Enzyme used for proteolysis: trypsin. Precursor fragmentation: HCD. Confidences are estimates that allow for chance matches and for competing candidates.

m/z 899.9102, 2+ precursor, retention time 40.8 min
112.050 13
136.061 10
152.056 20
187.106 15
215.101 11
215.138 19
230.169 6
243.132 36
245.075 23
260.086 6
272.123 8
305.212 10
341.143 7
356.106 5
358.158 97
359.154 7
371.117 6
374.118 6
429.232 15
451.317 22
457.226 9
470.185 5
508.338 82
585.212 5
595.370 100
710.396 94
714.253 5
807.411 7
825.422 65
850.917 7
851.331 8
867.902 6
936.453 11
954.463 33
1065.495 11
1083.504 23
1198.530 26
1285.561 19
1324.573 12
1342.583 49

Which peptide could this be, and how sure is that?
IEDVGSDEEDDSGK[+304.2071] [99%]

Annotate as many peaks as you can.
451.317 [y1] | 508.338 [y2] | 595.370 [y3] | 710.396 [y4] | 825.422 [y5] | 954.463 [y6] | 1083.504 [y7] | 1198.530 [y8] | 1285.561 [y9] | 1342.583 [y10] | 243.132 [b2] | 358.158 [b3] | 457.226 [b4] | 807.411 [y5-H2O] | 936.453 [y6-H2O] | 1065.495 [y7-H2O] | 1324.573 [y10-H2O] | 215.138 [a2] | 429.232 [a4] | 187.106 [int DV-CO] | 215.101 [int DV] | 245.075 [int ED] | 260.086 [int GSD] | 272.123 [int DVG] | 356.106 [int DEE-H2O] | 359.154 [int DVGS] | 374.118 [int DEE] | 305.212 [intact tag]